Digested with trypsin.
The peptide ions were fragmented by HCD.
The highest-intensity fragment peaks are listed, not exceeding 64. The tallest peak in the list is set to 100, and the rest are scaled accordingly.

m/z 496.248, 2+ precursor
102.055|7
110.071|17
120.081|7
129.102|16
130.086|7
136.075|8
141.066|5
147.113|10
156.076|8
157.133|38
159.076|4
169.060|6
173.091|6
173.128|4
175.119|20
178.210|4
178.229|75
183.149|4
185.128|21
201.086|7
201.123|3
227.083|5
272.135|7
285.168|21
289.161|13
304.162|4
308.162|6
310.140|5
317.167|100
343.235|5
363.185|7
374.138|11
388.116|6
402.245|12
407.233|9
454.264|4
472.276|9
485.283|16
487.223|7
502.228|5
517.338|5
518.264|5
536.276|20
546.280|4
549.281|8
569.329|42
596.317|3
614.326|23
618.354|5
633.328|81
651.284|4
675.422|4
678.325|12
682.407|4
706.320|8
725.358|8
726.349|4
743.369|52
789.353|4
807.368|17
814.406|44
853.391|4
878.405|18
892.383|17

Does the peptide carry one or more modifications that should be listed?
Yes, list oxidation on M5.

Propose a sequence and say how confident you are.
{"LAEEM(ox)LNR": "99%"}

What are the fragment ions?
y6-CH4SO at 743.369 | y7-CH4SO at 814.406 | a2 at 157.133 | y5-CH4SO at 614.326 | b2 at 185.128 | y1 at 175.119 | y7 at 878.405 | y6 at 807.368 | y4-CH4SO at 485.283 | y2 at 289.161 | y5 at 678.325 | y3 at 402.245 | y4 at 549.281 | imm(E) at 102.055 | y2-NH3 at 272.135 | y6-H2O at 789.353